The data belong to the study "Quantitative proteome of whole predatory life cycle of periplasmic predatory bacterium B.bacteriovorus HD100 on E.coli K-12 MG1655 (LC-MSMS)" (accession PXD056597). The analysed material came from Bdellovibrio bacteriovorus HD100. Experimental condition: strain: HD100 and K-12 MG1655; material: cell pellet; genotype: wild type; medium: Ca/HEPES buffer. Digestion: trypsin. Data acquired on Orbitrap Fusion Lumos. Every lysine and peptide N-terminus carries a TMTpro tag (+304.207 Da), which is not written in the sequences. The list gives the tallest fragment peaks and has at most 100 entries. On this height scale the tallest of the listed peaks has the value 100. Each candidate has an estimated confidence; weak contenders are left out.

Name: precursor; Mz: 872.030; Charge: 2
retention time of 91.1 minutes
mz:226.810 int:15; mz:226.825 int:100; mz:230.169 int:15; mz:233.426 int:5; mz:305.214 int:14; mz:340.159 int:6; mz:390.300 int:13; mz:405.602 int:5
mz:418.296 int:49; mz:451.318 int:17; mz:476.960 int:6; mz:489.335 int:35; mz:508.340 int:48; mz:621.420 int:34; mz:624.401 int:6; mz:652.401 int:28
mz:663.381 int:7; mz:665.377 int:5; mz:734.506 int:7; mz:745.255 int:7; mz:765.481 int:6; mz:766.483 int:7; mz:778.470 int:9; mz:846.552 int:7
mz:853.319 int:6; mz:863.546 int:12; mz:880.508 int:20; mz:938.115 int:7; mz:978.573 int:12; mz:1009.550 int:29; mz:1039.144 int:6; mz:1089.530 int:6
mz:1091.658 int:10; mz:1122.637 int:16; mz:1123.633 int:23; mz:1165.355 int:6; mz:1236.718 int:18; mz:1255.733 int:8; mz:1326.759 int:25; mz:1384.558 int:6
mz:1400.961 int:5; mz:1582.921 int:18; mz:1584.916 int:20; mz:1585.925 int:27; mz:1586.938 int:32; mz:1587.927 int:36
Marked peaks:
ion	m/z
y1	451.32
y2	508.34
y3	621.42
y4	734.51
y5	863.55
y6	978.57
y7	1091.66
y9^2	663.38
b1	418.30
b2	489.34
b3	652.40
b4	765.48
b5	880.51
b6	1009.55
b7	1122.64
y8-18	1236.72
a1	390.30
a3	624.40
cleaved tag	305.21
Peptide candidates:
1. LAYLDEILGK, confident
Elemental formula: C69[13C]14H137N13[15N]4O22; Calculated mass: 1742.0475 Da; Cleavages seen: 9 of 9; From protein: Endonuclease/exonuclease/phosphatase domain-containing protein (Bd3586, Q6MHG0); Order not fixed by the main ion series: none